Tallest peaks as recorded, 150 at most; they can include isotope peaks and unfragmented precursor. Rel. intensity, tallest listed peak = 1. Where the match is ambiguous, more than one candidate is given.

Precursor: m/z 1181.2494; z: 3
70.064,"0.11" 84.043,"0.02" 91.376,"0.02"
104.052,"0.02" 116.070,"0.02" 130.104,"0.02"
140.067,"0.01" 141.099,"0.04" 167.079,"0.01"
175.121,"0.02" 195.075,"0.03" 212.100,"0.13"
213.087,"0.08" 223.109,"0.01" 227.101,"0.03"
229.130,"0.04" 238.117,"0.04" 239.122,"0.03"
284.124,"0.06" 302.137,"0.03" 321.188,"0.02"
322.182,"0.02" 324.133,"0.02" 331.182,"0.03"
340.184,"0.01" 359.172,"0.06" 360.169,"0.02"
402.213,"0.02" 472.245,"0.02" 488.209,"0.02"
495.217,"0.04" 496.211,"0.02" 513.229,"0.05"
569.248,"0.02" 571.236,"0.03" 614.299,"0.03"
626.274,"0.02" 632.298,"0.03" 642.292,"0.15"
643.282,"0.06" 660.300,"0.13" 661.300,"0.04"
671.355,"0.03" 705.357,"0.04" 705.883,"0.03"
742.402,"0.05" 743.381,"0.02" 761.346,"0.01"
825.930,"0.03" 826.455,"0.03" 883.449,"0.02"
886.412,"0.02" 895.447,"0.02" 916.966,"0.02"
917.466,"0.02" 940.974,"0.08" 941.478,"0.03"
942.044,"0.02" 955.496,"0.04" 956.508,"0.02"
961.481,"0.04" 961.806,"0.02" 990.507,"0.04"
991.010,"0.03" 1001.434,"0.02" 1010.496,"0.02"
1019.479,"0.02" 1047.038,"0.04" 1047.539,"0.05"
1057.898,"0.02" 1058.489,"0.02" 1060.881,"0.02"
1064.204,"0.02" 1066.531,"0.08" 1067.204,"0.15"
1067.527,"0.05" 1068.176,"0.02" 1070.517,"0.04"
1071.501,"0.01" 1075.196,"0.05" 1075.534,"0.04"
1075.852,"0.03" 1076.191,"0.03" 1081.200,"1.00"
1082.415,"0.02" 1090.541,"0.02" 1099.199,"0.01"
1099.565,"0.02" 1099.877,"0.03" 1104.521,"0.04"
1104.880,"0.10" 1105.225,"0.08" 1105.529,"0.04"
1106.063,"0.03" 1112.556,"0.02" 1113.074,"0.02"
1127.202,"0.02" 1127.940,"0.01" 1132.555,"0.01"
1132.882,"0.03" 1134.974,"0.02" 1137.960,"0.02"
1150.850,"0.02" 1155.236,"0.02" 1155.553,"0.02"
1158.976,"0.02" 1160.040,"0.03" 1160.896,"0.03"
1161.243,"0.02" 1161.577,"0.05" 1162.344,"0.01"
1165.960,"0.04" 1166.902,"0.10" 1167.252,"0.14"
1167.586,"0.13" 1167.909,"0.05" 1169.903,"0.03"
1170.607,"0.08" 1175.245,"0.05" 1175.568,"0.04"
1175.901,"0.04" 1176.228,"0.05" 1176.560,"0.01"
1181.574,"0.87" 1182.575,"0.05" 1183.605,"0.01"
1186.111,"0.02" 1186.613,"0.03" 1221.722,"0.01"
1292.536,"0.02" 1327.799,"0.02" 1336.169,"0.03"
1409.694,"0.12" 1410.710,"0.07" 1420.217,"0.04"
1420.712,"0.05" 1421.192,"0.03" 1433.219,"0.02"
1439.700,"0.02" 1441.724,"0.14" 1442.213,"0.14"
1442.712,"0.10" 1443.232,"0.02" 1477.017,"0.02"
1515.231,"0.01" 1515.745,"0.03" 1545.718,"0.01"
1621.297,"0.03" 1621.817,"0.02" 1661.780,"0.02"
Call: ETAPNFPDQK(carb)FMLVDDKLPELDNVASYVFR [0.85]; else anything else [0.15]
Modified residues: carbamylation on K10; Bond coverage: 19 of 29; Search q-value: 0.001; Protein match: ABC transporter (HFX_1477, I3R4M5); Residues: 133-162; Observed mass: 3540.726 Da; Order not shown by the fragments: E1-A3, P4-N5, P7-K10, P19-E20, N23-V24, S26-V28
Interpreted peaks: 175.12 [y1], 322.18 [y2], 671.36 [y5], 742.40 [y6], 955.50 [y8], 1070.52 [y9], 1183.61 [y10], 1409.69 [y12], 705.36 [y12(2+)], 825.93 [y14(2+)], 883.45 [y15(2+)], 940.97 [y16(2+)], 990.51 [y17(2+)], 1047.04 [y18(2+)], 1112.56 [y19(2+)], 1186.11 [y20(2+)], 1441.72 [y24(2+)], 1515.23 [y25(2+)], 302.14 [b3], 513.23 [b5], 660.30 [b6], 1661.78 [b14], 1010.50 [b17(2+)], 1433.22 [y24-NH3(2+)], 213.09 [b2-H2O], 284.12 [b3-H2O], 495.22 [b5-H2O], 496.21 [b5-NH3], 642.29 [b6-H2O], 643.28 [b6-NH3], 1545.72 [b13-NH3], 1058.49 [b18-NH3(2+)], 1175.25 [precursor-H2O(3+)], 340.18 [internal LPE], 359.17 [internal PNF], 70.06 [imm. P], 84.04 [imm. E-H2O], 104.05 [imm. M], 661.30 [b6 13C], 941.48 [y16(2+) 13C], 991.01 [y17(2+) 13C], 1047.54 [y18(2+) 13C], 1186.61 [y20(2+) 13C], 1515.75 [y25(2+) 13C]

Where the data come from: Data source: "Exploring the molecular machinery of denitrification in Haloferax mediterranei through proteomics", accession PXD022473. The origin of the sample is Haloferax mediterranei ATCC 33500. Cleaved with trypsin. Frag. method: CID.